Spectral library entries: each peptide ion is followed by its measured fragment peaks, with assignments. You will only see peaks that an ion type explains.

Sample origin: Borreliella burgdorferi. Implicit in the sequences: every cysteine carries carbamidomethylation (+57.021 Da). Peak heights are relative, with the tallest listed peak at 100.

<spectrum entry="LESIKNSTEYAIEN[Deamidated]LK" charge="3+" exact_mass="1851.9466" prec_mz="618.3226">
<masses>129.1025 130.0865 136.0759 147.1130 157.1337 173.1288 185.1289 201.1238 203.1031 207.1132 213.0873 215.1394 231.0978 235.1081 242.1869 243.1345 260.1974 312.1565 330.1670 358.1622 375.2252 429.1991 443.2590 486.2578 504.2679 688.3895 697.3505 705.8610 772.4230 805.9199 851.4525 873.4671 962.4852 980.4944 1002.5109 1081.5425 1168.5752 1265.6014 1282.6180 1410.7114</masses>
<heights>92.0 23.0 74.0 45.1 10.8 20.9 8.3 11.3 9.2 9.9 17.1 100.0 10.5 9.2 14.1 62.8 65.4 13.5 12.7 22.3 19.8 16.6 8.7 10.1 46.3 66.6 8.0 19.0 9.5 17.4 64.2 8.7 9.2 23.4 28.5 12.3 18.9 8.1 33.7 8.4</heights>
<annotation>"y1-H2O" "y1-NH3" "imm. Y" "y1" "int AI-CO" "int SI-CO" "int AI" "int SI" "int TE-CO" "int YA-CO" "int TE-H2O" "a2" "int TE" "int YA" "y2-H2O" "b2" "y2" "b3-H2O" "b3" "int IEN[Deamidated]" "y3" "int AIEN[Deamidated]" "int SIKN" "y4-H2O" "y4" "y6" "y12-NH3++" "y12++" "b7" "y14++" "y7" "b8" "y8-H2O" "y8" "b9" "y9" "y10" "y11-NH3" "y11" "y12"</annotation>
</spectrum>
Confidence: 0.99

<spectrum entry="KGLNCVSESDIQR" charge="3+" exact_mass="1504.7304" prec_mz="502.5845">
<masses>102.0551 133.0432 175.1192 189.0872 199.0719 200.1396 201.1236 217.0823 228.1347 229.1185 286.1519 287.1450 303.1782 380.1955 396.2250 413.2520 416.2627 445.1876 531.2900 556.2560 573.2825 618.3220 644.3544 672.3513 729.3553 741.3721 747.3654 759.3857 816.3867 834.3965 888.4262 1090.4847</masses>
<heights>9.5 10.8 20.2 8.0 7.2 9.9 10.6 9.1 4.7 5.5 10.1 8.2 17.3 8.0 10.3 11.7 42.5 5.1 28.6 20.3 49.9 76.5 4.7 20.2 11.7 8.1 40.8 9.0 18.1 100.0 6.7 5.6</heights>
<annotation>"imm. E" "imm. C(cam)" "y1" "int SE-CO" "int SE-H2O" "int LN-CO" "int DI-CO" "int SE" "int LN" "int DI" "y2-NH3" "b5++" "y2" "b7++" "b4-NH3" "b4" "y3" "int GLNC" "y4" "b5-NH3" "b5" "y5" "a6" "b6" "y6-H2O" "b7-H2O" "y6" "b7" "y7-H2O" "y7" "b8" "b10"</annotation>
</spectrum>
Confidence: 0.99